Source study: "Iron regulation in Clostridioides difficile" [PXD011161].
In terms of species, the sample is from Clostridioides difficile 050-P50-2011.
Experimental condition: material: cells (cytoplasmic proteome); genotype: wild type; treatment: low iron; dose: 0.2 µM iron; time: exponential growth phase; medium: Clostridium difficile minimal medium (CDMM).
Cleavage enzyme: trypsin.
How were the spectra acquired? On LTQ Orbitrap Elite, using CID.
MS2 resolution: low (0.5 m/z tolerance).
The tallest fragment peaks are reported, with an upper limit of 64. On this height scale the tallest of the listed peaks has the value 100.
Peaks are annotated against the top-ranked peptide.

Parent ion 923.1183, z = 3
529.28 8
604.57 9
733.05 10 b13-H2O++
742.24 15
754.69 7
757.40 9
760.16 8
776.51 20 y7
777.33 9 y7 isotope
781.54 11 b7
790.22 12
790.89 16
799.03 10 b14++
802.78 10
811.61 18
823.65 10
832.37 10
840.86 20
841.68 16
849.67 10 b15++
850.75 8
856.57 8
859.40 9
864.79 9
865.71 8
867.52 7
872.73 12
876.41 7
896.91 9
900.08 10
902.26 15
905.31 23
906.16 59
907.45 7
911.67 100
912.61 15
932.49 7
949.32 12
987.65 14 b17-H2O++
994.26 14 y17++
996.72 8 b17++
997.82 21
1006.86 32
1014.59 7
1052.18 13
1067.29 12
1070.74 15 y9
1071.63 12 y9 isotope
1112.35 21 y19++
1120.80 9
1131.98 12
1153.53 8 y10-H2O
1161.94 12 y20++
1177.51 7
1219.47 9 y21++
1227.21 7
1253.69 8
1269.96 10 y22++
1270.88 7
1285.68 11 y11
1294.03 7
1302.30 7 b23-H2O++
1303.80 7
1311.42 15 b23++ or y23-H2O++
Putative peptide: QTTDVHVTKVDEENTFFSSNEIVK [90%]
Formula: C120H187N31O44
Mass error: -0.6 ppm
Bond coverage: 9 of 23
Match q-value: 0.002
Residues whose order the peaks leave open: Q1-T2, H6-V7, T8-E13, S18-K24